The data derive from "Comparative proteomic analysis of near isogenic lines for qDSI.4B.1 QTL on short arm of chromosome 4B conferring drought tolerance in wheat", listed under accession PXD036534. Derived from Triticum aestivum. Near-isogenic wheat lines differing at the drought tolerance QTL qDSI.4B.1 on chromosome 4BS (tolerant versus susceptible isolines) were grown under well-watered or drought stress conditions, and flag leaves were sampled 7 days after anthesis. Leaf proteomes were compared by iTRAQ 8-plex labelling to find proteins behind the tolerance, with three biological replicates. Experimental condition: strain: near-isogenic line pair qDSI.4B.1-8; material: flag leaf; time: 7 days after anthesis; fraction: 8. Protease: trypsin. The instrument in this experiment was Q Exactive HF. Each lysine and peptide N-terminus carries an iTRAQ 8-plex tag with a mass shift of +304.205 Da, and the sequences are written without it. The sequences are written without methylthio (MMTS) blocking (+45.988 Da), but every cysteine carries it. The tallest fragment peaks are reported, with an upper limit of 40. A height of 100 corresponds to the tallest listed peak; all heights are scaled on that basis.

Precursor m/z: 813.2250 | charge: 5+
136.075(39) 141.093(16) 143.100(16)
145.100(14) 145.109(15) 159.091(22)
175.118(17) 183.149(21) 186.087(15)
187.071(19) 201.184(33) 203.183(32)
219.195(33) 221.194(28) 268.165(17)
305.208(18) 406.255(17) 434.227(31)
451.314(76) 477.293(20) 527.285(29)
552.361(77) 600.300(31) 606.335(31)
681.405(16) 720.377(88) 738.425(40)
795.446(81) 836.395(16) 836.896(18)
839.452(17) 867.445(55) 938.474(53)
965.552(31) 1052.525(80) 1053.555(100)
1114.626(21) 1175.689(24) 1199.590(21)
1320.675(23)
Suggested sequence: TAENFANFTGEQGYPGGKFFDPLGLGGETK (high, 99%)
Modified residues: only the fixed ones | Calculated monoisotopic mass: 4061.0939 Da | Precursor mass error: -1.3 ppm | Matched intensity: 63% | Protein match: Chlorophyll a-b binding protein, chloroplastic (LOC123189406, W5AY52) | Residues: 178-207 | Protein's organism: Triticum aestivum | Neutral mass: 4061.089 Da | Residues the ladder does not order: T9-Y14, P15-D21, P22-L23, G24-L25
Peaks accounted for: 451.314 is y1 | 552.361 is y2 | 681.405 is y3 | 738.425 is y4 | 795.446 is y5 | 965.552 is y7 | 1175.689 is y9 | 1114.626 is y16^2 | 406.255 is b1 | 477.293 is b2 | 606.335 is b3 | 720.377 is b4 | 867.445 is b5 | 938.474 is b6 | 1052.525 is b7 | 1199.590 is b8 | 839.452 is a5 | 186.087 is internal AN | 187.071 is internal GE | 268.165 is internal PLG | 136.075 is imm(Y) | 305.208 is tag ion